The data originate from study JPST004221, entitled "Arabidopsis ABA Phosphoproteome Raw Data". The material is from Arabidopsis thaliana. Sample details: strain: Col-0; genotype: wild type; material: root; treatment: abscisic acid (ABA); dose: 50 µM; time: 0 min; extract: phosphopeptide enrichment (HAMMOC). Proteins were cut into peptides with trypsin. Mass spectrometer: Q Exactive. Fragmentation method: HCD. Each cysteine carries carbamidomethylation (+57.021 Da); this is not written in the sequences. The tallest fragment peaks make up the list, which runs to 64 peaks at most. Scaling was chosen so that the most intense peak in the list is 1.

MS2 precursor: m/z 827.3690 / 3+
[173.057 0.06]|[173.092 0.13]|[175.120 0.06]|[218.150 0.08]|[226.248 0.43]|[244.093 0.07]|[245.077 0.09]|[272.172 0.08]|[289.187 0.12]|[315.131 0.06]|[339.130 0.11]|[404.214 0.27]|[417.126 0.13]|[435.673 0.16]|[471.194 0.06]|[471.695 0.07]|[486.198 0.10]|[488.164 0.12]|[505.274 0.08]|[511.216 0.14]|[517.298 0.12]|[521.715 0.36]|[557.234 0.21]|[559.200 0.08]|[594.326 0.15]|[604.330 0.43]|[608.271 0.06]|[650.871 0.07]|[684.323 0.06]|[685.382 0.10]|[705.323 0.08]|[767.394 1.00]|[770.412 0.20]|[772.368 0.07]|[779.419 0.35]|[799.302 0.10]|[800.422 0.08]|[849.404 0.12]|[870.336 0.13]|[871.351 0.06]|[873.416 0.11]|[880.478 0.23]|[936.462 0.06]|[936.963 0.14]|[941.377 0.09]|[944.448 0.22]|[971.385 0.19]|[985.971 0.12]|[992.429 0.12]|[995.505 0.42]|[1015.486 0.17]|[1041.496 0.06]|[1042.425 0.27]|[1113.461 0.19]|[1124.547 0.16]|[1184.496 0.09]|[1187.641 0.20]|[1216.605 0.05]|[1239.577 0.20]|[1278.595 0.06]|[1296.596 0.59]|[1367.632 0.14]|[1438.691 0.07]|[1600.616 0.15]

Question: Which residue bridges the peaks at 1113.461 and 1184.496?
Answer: Gap 71.035: alanine (A), residue mass 71.037.

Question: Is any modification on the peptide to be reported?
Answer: Yes. The peptide carries the following: phosphorylation on S6.

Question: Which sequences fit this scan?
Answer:
  TAPDGS(+79.97)PPPAAAAGDEDIYSIDAAK [98%]

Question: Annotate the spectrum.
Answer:
173.057 → int DG
173.092 → b2
218.150 → y2
244.093 → int AGD
245.077 → int DE
289.187 → y3
315.131 → int AAGD
404.214 → y4
417.126 → int GDED
505.274 → int PPPAAA
511.216 → b6-H3PO4
517.298 → y5
604.330 → y6
608.271 → b7-H3PO4
684.323 → y13(2+)
705.323 → b8-H3PO4
767.394 → y7
873.416 → b10-H3PO4
880.478 → y8
936.462 → y19(2+)
944.448 → b11-H3PO4
971.385 → b10
995.505 → y9
1015.486 → b12-H3PO4
1042.425 → b11
1113.461 → b12
1124.547 → y10
1184.496 → b13
1239.577 → y11
1278.595 → y12-H2O
1296.596 → y12
1367.632 → y13
1600.616 → b17

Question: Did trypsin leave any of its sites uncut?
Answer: Missed cleavages: none.

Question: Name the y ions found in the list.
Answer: y2, y3, y4, y5, y6, y7, y8, y9, y10, y11, y12, y13 and y19.

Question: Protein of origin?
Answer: (thale cress) hypothetical protein (AT9943_LOCUS7684, A0A7G2E904), residues 50 to 74; number of other genes with the same peptide: 1.

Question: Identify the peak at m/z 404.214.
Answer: m/z 404.214 is y4: the last 4 residues (DAAK), charge 1+.